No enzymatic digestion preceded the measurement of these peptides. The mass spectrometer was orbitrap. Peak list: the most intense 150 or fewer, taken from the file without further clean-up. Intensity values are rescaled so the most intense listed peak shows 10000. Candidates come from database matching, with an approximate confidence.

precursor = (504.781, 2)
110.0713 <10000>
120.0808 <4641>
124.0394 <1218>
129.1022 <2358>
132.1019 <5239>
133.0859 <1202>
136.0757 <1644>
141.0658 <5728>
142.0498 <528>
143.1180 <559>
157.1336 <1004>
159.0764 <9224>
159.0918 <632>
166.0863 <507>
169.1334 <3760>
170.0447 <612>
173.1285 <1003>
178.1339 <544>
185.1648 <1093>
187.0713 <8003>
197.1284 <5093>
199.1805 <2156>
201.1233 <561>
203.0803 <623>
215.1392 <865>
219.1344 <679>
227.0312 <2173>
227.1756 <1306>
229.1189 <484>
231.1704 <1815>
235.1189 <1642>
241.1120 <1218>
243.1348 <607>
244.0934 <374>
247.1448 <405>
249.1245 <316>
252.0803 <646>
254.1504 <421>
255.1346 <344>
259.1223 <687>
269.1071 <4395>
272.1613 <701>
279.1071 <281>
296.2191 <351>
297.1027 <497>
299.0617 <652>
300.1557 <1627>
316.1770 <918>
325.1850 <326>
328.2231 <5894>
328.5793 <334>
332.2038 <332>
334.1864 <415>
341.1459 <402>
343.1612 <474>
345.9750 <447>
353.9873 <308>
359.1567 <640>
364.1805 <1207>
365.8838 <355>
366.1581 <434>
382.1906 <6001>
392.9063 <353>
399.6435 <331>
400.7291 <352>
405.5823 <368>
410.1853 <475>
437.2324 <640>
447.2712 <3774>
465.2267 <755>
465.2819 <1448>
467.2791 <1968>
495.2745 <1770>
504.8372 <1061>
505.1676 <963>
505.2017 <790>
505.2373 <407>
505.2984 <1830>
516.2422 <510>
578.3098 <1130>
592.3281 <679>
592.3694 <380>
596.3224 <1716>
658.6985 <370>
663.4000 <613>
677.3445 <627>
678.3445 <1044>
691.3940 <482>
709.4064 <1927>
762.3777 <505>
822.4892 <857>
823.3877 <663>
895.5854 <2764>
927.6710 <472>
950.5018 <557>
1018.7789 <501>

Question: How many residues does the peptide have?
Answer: The peptide has 9 residues.

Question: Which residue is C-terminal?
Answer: Leucine or isoleucine (L/I)

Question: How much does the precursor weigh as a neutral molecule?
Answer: 1007.547 Da, calculated as (m/z − 1.00728) × 2.

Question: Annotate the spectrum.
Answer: 132.1019 is y1; 231.1704 is y2; 328.2231 is y3; 465.2819 is y4; 596.3224 is y5; 709.4064 is y6; 822.4892 is y7; 187.0713 is b2; 300.1557 is b3; 447.2712 is y4-18; 159.0764 is a2; 272.1613 is a3; 334.1864 is internal HPV; 366.1581 is internal MHP; 382.1906 is internal LMH; 465.2267 is internal MHPV; 495.2745 is internal LLMH; 110.0713 is immonium H

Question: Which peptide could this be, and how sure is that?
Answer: GELLMHPVL [confident, 99%]

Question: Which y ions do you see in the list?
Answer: y1, y2, y3, y4, y5, y6 and y7.

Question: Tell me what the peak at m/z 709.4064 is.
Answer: m/z 709.4064 is assigned as y6, that is, the last 6 residues (LMHPVL), charge 1+.

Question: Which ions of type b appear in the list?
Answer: b2 and b3.